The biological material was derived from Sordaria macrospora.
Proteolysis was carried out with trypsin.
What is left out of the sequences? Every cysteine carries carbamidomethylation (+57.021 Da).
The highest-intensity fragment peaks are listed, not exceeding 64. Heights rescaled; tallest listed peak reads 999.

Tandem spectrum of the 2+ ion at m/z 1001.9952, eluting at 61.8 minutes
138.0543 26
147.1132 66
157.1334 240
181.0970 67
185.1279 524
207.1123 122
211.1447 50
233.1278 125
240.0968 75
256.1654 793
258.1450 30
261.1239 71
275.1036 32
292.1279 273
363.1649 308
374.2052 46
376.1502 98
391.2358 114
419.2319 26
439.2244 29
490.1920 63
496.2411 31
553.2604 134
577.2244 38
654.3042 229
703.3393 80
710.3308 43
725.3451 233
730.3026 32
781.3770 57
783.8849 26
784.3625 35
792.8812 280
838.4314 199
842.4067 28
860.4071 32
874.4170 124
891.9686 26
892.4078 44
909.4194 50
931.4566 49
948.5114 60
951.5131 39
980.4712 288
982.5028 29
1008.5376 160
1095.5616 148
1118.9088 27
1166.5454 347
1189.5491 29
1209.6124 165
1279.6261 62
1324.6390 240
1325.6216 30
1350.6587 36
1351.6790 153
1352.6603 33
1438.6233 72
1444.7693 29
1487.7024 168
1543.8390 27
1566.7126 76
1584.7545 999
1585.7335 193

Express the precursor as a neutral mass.
2001.976 Da; that is (m/z − 1.00728) times 2.

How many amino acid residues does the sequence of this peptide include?
Length: 19 residues.

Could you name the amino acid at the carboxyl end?
The residue is lysine (K).

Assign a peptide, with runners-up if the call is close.
AIAYPYDNSGLLATGGYEK 0.99

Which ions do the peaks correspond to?
y1 at 147.1132 | y3 at 439.2244 | y4 at 496.2411 | y5 at 553.2604 | y6 at 654.3042 | y7 at 725.3451 | y8 at 838.4314 | y9 at 951.5131 | y10 at 1008.5376 | y11 at 1095.5616 | y12 at 1209.6124 | y13 at 1324.6390 | y14 at 1487.7024 | y15 at 1584.7545 | y15^2 at 792.8812 | y16^2 at 874.4170 | b2 at 185.1279 | b3 at 256.1654 | b4 at 419.2319 | y2-H2O at 258.1450 | y15-H2O^2 at 783.8849 | y15-NH3^2 at 784.3625 | a2 at 157.1334 | a4 at 391.2358 | internal YP-CO at 233.1278 | internal YP at 261.1239 | internal PYD at 376.1502 | internal PYDN at 490.1920 | internal PYDNS at 577.2244

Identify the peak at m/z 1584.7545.
The ion y15 gives the peak at m/z 1584.7545; it corresponds to the last 15 residues (PYDNSGLLATGGYEK), charge 1+.

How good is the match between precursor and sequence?
m/z calculated: 1001.9915. Resulting error: +3.7 ppm.